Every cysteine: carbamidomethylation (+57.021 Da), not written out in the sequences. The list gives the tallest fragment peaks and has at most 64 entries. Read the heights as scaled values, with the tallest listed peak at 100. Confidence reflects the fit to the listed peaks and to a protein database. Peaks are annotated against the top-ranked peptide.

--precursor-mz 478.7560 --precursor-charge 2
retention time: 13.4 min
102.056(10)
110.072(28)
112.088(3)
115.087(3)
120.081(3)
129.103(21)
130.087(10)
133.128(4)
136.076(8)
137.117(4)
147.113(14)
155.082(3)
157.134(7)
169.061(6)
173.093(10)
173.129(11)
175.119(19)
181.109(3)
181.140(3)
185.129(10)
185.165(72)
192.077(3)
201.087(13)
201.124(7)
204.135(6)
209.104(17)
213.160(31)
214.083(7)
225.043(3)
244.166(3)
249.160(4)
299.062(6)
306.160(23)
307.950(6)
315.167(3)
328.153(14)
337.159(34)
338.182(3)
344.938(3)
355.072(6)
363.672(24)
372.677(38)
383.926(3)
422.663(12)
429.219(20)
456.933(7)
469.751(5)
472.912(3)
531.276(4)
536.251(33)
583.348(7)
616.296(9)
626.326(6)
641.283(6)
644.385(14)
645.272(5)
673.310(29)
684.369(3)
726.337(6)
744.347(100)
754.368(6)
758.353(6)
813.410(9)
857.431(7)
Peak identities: y1+ 175.119; y2+ 306.160; y4+ 536.251; y5+ 673.310; y5++ 337.159; y6+ 744.347; y6++ 372.677; y7+ 857.431; y7++ 429.219; b2+ 213.160; y5-H2O++ 328.153; y6-H2O+ 726.337; y6-H2O++ 363.672; a2+ 185.165; p-H2O++ 469.751; int(IA-CO) 157.134; int(AH-CO) 181.109; int(IA) 185.129; int(AH) 209.104; immonium H 110.072; immonium R-NH3 112.088
Sequence: VIAHTQ(+0.98)MR
Confidence in the match: firm, 99%
PTMs: deamidation on Q6; Calculated mass: 955.4909 Da; Mass error: +6.8 ppm; Share of listed intensity explained: 65%; Protein's organism: Homo sapiens; Order taken from the database: T5-Q6

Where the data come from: Species of origin: Homo sapiens. Experimental condition: strain: SH-SY5Y; material: cells; genotype: tetracycline-inducible TrkA expression, induced; treatment: NGF, unstimulated control (SILAC mix); method: Q Exactive, triple SILAC labelling; extract: TrkA interactome pull-down; silac time points: 0, 5, 10 min. The protein sample was treated with trypsin for digestion. Fragmentation | HCD.